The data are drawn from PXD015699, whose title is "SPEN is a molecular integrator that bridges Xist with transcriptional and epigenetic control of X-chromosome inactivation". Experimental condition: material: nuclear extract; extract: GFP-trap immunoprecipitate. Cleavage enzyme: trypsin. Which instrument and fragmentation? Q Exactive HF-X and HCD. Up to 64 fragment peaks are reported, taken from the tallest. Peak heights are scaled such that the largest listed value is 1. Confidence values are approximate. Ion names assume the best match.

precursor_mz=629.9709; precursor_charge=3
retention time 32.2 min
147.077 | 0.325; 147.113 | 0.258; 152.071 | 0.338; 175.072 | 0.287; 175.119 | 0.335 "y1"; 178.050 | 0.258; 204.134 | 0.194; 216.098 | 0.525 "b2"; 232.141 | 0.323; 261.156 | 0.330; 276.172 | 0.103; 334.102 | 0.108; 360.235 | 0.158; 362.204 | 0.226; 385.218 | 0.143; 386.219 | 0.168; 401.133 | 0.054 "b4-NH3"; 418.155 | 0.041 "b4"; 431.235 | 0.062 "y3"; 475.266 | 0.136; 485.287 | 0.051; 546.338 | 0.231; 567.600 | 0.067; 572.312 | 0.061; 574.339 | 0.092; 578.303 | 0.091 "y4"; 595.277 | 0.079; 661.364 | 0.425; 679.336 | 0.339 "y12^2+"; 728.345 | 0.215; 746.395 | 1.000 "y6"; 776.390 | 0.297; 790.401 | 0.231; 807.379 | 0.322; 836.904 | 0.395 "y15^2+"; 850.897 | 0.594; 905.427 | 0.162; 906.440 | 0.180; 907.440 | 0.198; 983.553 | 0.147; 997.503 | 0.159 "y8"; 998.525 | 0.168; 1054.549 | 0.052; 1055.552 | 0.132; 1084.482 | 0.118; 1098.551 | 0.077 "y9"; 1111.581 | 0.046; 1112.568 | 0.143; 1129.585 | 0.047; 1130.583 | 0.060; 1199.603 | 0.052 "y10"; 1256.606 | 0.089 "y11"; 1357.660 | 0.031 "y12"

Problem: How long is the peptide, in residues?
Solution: Length: 17 residues.

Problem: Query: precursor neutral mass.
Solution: In daltons, 1886.891, from (m/z − 1.00728) × 3.

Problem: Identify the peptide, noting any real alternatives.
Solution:
1. SQSDLTGTTNHPAFQQR (confidence 0.99)